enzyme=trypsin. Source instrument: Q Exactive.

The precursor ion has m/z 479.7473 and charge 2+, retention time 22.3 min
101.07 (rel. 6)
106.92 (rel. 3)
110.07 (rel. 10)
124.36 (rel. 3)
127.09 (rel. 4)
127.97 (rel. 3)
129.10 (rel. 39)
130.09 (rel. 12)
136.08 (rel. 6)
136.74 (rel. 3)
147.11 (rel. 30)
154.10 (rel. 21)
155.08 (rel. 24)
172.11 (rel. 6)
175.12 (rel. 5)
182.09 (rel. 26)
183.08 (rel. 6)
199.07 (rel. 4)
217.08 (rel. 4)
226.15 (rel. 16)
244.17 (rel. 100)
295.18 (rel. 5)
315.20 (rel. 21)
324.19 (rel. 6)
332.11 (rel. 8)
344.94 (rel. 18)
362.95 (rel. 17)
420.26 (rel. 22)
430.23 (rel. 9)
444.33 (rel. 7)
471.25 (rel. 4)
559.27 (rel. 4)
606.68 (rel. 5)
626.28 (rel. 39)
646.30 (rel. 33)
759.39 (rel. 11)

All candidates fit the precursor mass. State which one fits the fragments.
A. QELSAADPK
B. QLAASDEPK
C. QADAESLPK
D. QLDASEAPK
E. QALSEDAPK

Answer: E
Per candidate, the matched b and y ions number 3 for A, 3 for B, 3 for C, 3 for D and 7 for E.

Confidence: 99%
Peak annotations: a1 101.07 | y1-H2O 129.10 | y1-NH3 130.09 | y1 147.11 | a2 172.11 | b2-H2O 182.09 | b2-NH3 183.08 | int(SE-H2O) 199.07 | int(SE) 217.08 | y2-H2O 226.15 | y2 244.17 | b3-H2O 295.18 | y3 315.20 | int(SED) 332.11 | y4 430.23 | y5 559.27 | b6-H2O 626.28 | y6 646.30 | y7 759.39